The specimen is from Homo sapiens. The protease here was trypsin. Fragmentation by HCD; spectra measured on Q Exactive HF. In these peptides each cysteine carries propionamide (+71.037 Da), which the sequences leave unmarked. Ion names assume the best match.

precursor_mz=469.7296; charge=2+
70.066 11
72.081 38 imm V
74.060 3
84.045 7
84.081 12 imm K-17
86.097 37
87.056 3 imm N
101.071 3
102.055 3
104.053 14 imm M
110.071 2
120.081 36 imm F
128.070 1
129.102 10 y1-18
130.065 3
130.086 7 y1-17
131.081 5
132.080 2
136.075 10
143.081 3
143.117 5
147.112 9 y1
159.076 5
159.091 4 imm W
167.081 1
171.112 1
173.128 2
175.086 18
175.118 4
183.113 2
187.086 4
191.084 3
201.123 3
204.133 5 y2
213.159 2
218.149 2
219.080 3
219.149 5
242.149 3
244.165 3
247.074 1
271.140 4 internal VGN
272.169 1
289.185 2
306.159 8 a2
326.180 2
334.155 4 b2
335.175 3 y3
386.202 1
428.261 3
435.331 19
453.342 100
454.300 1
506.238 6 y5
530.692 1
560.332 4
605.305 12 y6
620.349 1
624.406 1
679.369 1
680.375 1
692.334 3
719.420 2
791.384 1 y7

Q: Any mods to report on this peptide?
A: No modifications to list.

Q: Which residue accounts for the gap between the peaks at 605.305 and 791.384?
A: The gap is 186.079, which matches tryptophan (W), residue mass 186.079.

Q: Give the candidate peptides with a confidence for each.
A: FWVGNMGK (high)

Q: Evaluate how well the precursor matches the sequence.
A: The mass error is -3.6 ppm, as the calculated m/z is 469.7313.

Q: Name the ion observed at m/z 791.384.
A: It is y7 at m/z 791.384: the last 7 residues (WVGNMGK), charge 1+.

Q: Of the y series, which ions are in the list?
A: y1, y2, y3, y5, y6 and y7.